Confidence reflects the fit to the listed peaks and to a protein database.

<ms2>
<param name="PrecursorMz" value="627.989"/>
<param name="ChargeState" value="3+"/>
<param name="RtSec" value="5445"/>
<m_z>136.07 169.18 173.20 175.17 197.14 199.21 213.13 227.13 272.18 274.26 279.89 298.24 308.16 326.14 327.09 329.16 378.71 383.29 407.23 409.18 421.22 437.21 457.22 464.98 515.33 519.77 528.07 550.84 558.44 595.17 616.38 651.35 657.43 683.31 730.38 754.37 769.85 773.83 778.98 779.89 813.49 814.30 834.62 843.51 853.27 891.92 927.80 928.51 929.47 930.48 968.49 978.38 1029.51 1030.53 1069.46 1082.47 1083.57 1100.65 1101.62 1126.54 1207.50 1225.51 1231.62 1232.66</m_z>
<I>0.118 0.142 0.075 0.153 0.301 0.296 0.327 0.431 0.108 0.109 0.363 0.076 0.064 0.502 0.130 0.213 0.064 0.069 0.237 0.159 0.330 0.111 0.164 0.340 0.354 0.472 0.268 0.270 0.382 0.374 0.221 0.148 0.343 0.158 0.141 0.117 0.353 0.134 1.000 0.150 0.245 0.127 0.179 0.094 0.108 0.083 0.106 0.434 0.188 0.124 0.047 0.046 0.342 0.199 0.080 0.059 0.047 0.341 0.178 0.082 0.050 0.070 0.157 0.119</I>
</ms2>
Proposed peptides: {"VPEPDIMATN[Deamidated]GVVHFVR": 0.99}
Monoisotopic mass: 1880.9455 Da | Bond coverage: 15 of 16 | Protein match: Periostin (postnb, A0A0R4IS83) | Protein positions: 609-625 | Protein's organism: Danio rerio | Measured neutral mass: 1880.945 Da | Residues the ladder does not order: D5-I6
What each peak is: 169.18 is a2 | 175.17 is y1 | 197.14 is b2 | 274.26 is y2 | 279.89 is y4++ | 298.24 is a3 | 308.16 is b3-H2O | 326.14 is b3 | 329.16 is y5++ | 378.71 is y6++ | 407.23 is y7++ | 421.22 is y3 | 464.98 is y8++ | 515.33 is y9++ | 519.77 is y14+++ | 550.84 is y10++ | 558.44 is y4 | 595.17 is y16+++ | 616.38 is y11++ | 651.35 is b6 | 657.43 is y5 | 730.38 is y13++ | 754.37 is a7 | 778.98 is y14++ | 813.49 is y7 | 814.30 is y7 iso1 | 834.62 is y15-H2O++ | 843.51 is y15++ | 891.92 is y16++ | 928.51 is y8 | 929.47 is y8 iso1 | 1029.51 is y9 | 1030.53 is y9 iso1 | 1069.46 is b10 | 1100.65 is y10 | 1101.62 is y10 iso1 | 1126.54 is b11 | 1207.50 is b12-H2O | 1225.51 is b12 | 1231.62 is y11 | 1232.66 is y11 iso1

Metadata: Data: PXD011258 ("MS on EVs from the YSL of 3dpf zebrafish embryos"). Origin (species): Danio rerio. Sample conditions: material: extracellular vesicles. The peptides result from digestion with trypsin. MS2 spectra: HCD, acquired on LTQ Orbitrap. Fragment tolerance: 0.5 m/z.